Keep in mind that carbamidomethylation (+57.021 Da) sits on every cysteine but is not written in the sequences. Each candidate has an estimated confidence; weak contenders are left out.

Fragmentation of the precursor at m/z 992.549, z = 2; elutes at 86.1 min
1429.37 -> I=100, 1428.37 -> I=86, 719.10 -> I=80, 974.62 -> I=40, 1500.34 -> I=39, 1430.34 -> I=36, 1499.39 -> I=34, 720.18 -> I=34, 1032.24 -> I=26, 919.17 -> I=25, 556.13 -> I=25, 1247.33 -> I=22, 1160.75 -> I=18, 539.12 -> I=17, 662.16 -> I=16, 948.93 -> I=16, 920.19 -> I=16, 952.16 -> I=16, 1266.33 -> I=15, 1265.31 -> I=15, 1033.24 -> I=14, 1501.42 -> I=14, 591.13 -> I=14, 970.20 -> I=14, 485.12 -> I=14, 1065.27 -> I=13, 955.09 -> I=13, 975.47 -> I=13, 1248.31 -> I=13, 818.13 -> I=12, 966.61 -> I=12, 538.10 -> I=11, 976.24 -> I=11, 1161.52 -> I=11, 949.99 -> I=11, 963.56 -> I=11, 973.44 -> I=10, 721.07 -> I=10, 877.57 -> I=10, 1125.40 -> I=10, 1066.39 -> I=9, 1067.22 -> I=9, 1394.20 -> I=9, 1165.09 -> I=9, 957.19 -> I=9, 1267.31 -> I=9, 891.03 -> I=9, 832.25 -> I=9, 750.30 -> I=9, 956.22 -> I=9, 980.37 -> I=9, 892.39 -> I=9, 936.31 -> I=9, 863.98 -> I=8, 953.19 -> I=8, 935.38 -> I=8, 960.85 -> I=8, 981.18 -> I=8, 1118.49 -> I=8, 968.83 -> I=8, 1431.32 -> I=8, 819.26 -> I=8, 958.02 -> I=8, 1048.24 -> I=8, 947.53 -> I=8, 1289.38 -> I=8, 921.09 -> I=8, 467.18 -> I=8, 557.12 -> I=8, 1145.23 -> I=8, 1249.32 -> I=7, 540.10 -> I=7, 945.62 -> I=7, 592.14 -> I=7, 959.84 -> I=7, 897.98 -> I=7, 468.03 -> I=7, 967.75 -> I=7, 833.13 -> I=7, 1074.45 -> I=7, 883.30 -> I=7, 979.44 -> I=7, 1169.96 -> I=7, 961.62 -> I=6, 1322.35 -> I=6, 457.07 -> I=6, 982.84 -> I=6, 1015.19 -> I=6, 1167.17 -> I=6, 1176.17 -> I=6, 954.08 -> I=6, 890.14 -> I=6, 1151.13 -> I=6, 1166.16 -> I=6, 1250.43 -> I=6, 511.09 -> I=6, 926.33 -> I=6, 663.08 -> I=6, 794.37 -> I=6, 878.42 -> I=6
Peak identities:
| m/z | ion |
|---|---|
| 591.13 | y5 |
| 662.16 | y6 |
| 719.10 | y7 |
| 818.13 | y8 |
| 919.17 | y9 |
| 1032.24 | y10 |
| 1145.23 | y11 |
| 1428.37 | y13 |
| 1499.39 | y14 |
| 750.30 | y14++ |
| 863.98 | y16++ |
| 948.93 | y18++ |
| 485.12 | b5 |
| 556.13 | b6 |
| 952.16 | b9 |
| 1065.27 | b10 |
| 1265.31 | b12 |
| 1322.35 | b13 |
| 1015.19 | y10-NH3 |
| 538.10 | b6-H2O |
| 539.12 | b6-NH3 |
| 1048.24 | b10-NH3 |
| 1247.33 | b12-H2O |
| 457.07 | a5 |
| 540.10 | b6-NH3 M+1 |
| 557.12 | b6 M+1 |
| 592.14 | y5 M+1 |
| 663.08 | y6 M+1 |
| 720.18 | y7 M+1 |
| 920.19 | y9 M+1 |
| 953.19 | b9 M+1 |
| 1033.24 | y10 M+1 |
| 1066.39 | b10 M+1 |
| 1248.31 | b12-H2O M+1 |
| 1500.34 | y14 M+1 |
Likeliest peptide: SAVNIAPWILTVGASTIDR
How sure: 0.99
Also possible: -
Elemental formula: C89H146N24O27 | Monoisotopic mass: 1983.0789 Da | Bonds covered: 11 of 18 | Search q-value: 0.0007 | Measured neutral mass: 1983.083 Da

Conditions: The peptides come from proteins digested with trypsin. The peptide ions were fragmented by CID. Fragment masses are of low resolution, good to about 0.5 m/z.